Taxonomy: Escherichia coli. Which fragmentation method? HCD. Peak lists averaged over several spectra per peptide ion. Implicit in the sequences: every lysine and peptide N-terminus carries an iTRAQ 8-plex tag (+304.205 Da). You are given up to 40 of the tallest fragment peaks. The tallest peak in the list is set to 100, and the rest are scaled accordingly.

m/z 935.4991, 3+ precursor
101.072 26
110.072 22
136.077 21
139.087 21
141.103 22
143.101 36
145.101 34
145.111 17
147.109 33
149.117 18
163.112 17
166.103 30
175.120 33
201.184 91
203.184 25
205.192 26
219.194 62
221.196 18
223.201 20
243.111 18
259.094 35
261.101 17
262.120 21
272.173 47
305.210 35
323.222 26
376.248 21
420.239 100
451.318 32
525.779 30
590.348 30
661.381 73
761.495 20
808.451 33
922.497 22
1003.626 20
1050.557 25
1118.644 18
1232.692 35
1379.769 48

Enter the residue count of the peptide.
Residue count: 19.

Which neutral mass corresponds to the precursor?
2803.475 Da, which is the difference m/z − 1.00728 multiplied by 3.

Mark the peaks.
{"175.120": "y1 +R", "272.173": "y2 +P", "761.495": "y4 +GK", "1003.626": "y6 +EL", "1118.644": "y7 +D", "1232.692": "y8 +N", "1379.769": "y9 +F", "420.239": "b1 +N[Deamidated]", "590.348": "b3 +GL", "661.381": "b4 +A", "808.451": "b5 +F", "922.497": "b6 +N", "1050.557": "b7 +Q", "101.072": "Imm-Q", "305.210": "tag ion"}

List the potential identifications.
- N[Deamidated]GLAFNQFEVFNDELGKPR (confidence 0.99)